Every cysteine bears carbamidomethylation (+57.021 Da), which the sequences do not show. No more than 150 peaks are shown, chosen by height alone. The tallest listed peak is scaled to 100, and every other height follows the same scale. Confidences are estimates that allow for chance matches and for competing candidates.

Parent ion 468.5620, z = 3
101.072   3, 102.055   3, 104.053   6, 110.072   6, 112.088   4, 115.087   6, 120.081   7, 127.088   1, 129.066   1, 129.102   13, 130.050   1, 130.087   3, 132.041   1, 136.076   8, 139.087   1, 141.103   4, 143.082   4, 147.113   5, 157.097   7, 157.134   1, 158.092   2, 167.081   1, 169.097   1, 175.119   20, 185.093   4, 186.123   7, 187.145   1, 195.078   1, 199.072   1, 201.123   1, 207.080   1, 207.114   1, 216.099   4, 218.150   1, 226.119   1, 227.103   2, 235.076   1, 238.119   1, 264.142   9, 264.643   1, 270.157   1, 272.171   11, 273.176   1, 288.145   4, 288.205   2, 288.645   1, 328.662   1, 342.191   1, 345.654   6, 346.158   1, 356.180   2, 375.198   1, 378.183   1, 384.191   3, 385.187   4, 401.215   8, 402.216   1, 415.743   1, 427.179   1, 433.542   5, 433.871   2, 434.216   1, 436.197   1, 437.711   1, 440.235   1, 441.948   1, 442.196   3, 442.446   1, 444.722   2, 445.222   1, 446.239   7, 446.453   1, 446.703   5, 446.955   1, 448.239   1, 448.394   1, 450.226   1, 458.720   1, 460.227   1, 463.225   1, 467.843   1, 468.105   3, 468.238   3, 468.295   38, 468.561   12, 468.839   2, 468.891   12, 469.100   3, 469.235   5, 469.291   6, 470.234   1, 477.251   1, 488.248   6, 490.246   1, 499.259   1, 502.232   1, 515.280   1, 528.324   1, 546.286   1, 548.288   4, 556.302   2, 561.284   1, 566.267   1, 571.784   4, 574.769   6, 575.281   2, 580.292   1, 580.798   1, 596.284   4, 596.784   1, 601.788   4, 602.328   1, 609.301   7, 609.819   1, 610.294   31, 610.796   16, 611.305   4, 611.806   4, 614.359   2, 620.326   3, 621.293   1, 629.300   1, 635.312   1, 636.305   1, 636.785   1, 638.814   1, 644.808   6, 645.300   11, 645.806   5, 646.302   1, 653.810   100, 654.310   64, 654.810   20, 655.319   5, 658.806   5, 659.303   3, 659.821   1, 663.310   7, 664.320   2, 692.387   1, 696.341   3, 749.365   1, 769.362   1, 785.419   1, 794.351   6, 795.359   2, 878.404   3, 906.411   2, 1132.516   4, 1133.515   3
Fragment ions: y1+ = 175.119, y3+ = 401.215, y4+ = 488.248, y5+ = 635.312, y6+ = 749.365, y7+ = 878.404, y9++ = 574.769, y10++ = 610.294, y11++ = 653.810, b2+ = 185.093, b7+ = 769.362, b7++ = 385.187, b8++ = 458.720, b9++ = 502.232, y1-NH3+ = 158.092, y3-NH3+ = 384.191, y4-H2O+ = 470.234, y9-NH3++ = 566.267, y10-NH3++ = 601.788, y11-H2O++ = 644.808, y11-NH3++ = 645.300, b2-H2O+ = 167.081, b3-H2O+ = 238.119, a2+ = 157.097, p+++ = 468.561, int(PE) = 227.103, int(ANR) = 342.191, Imm-E = 102.055, Imm-R-NH3 = 112.088, Imm-F = 120.081, y3+ 13C = 402.216, p+++ 13C = 468.891, y10++ 13C = 610.796, y11-NH3++ 13C = 645.806, y11-NH3++ 13C2 = 646.302, y11++ 13C = 654.310, y11++ 13C2 = 654.810
Best hit: PSANRENFSPER
Estimated confidence: 0.99
Other possibilities: nothing close
Modifications: none
Formula: C58H90N20O21
Source protein: E3 ubiquitin-protein ligase RBBP6 (RBBP6, Q7Z6E9)
Order taken from the database: N4-R5, P10-E11

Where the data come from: organism=Homo sapiens. Peptides were generated by digestion with trypsin. Acquired with HCD fragmentation.